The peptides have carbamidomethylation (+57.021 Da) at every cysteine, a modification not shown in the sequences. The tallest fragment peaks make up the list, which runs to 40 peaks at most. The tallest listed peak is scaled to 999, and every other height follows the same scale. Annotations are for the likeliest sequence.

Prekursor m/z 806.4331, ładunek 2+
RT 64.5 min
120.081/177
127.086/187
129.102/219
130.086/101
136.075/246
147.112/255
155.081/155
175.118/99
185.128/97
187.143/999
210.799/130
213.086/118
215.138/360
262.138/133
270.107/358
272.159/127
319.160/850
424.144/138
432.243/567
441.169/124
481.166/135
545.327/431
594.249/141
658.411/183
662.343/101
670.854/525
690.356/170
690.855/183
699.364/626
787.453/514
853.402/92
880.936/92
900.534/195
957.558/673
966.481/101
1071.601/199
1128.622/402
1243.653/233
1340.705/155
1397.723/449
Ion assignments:
127.086 → int GP-28
129.102 → y1-18
130.086 → y1-17
147.112 → y1
155.081 → int GP
187.143 → a2
213.086 → int PD
215.138 → b2
262.138 → y2
270.107 → int GPD
272.159 → b3
319.160 → y3
432.243 → y4
441.169 → int PDGNG
545.327 → y5
658.411 → y6
662.343 → y13-17(2+)
670.854 → y13(2+)
690.356 → y14-18(2+)
690.855 → y14-17(2+)
699.364 → y14(2+)
787.453 → y7
900.534 → y8
957.558 → y9
1071.601 → y10
1128.622 → y11
1243.653 → y12
1340.705 → y13
1397.723 → y14
Candidate: TLGPDGNGIEIIIGDK, confident, 99%
Molecular formula: C70H118N18O25; Calculated mass: 1610.8516 Da; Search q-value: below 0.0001; Source protein: Glycine cleavage system P protein (LOC116297113, A0A6P8I0T1); Order not fixed by the main ion series: T1-L2

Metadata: The analysed material came from Actinia fragacea. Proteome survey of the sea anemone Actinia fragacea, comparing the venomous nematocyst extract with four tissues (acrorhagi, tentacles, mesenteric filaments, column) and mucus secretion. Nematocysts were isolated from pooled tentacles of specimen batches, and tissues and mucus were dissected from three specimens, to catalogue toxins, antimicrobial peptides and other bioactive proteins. Sample details: material: nematocysts; extract: SDT buffer protein extract, trypsin digest. Digestion: trypsin. The spectra were recorded on Q Exactive HF.